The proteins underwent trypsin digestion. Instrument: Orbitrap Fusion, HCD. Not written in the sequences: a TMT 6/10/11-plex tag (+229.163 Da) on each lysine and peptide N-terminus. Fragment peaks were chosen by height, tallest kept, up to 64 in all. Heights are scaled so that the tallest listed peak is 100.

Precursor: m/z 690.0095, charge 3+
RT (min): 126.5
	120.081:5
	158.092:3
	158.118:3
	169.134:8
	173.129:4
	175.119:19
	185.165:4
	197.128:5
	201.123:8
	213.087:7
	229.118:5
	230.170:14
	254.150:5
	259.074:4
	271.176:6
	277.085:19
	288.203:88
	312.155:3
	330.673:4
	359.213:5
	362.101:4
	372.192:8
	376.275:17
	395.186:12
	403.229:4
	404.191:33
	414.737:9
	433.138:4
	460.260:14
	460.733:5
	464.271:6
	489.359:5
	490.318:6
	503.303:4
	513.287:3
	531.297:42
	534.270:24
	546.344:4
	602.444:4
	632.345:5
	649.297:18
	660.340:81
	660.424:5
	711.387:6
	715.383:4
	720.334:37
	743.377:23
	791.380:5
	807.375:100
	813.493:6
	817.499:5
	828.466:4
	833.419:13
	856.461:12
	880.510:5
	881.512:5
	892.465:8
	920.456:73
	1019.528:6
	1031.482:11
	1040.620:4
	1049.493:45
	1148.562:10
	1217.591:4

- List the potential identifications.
  ETAEM[+15.9949]LVESLADMDIR [99%]

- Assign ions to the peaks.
  175.119: y1 +R, 288.203: y2 +I, 403.229: y3 +D, 534.270: y4 +M, 649.297: y5 +D, 720.334: y6 +A, 833.419: y7 +L, 460.733: y8++ +S, 1049.493: y9 +E, 359.213: b1 +E, 460.260: b2 +T, 531.297: b3 +A, 660.340: b4 +E, 807.375: b5 +M[+15.9949], 920.456: b6 +L, 1019.528: b7 +V, 1148.562: b8 +E, 158.092: y1-NH3, 271.176: y2-NH3, 1031.482: y9-H2O, 513.287: b3-H2O, 743.377: b5-CH4SO, 856.461: b6-CH4SO, 1217.591: b9-H2O, 503.303: a3, 632.345: a4, 892.465: a6, 173.129: int. SL-CO, 201.123: int. SL, 229.118: int. VE, 259.074: int. EM[+15.9949]-H2O, 277.085: int. EM[+15.9949], 362.101: int. DMD, 433.138: int. ADMD, 230.170: cleaved tag